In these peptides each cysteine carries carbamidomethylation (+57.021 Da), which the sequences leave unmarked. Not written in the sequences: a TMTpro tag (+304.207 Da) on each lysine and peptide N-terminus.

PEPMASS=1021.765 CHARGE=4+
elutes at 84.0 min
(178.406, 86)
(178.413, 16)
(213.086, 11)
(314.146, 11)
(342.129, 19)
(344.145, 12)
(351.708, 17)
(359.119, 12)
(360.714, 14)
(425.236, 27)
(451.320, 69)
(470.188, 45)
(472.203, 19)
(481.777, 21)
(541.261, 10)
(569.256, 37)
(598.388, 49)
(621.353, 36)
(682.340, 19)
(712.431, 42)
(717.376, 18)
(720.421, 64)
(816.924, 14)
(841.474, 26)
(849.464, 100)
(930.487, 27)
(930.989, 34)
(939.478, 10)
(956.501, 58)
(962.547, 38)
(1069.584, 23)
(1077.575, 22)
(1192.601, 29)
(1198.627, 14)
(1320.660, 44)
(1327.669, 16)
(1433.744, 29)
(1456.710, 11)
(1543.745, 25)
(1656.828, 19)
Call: SAGTVELDDQIQANLPDEQVLSEEEIDENFK - 99%
Share of listed intensity explained: 76% | Bonds covered: 19 of 30 | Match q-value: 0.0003 | Protein: Calpain-1 catalytic subunit (CAPN1, P07384) | Protein positions: 518-548 | Protein's organism: Homo sapiens | Measured neutral mass: 4083.031 Da | Residues the ladder does not order: S1-T4, Q12-V20
Labelled peaks:
451.320 y1
598.388 y2
712.431 y3
841.474 y4
956.501 y5
1069.584 y6
1198.627 y7
1327.669 y8
1456.710 y9
1543.745 y10
1656.828 y11
621.353 b4
720.421 b5
849.464 b6
962.547 b7
1077.575 b8
1192.601 b9
1320.660 b10
1433.744 b11
939.478 y5-NH3
213.086 PD internal
314.146 QAN internal
342.129 PDE internal
344.145 LDD internal
359.119 DDQ internal
470.188 PDEQ internal
472.203 LDDQ internal
569.256 PDEQV internal
682.340 PDEQVL internal

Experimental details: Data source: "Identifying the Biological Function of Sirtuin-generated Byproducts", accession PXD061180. Species: Homo sapiens. The sample: strain: HCT116; material: cell lysate; extract: soluble fraction after 48-58 °C heat gradient; multiplexed treatments: water control, O-acetyl-ADP-ribose, ADP-ribose, nicotinamide, NAD, AMP (1 mM each). For digestion, trypsin was used. Note that the data were acquired on Orbitrap Fusion Lumos with HCD fragmentation.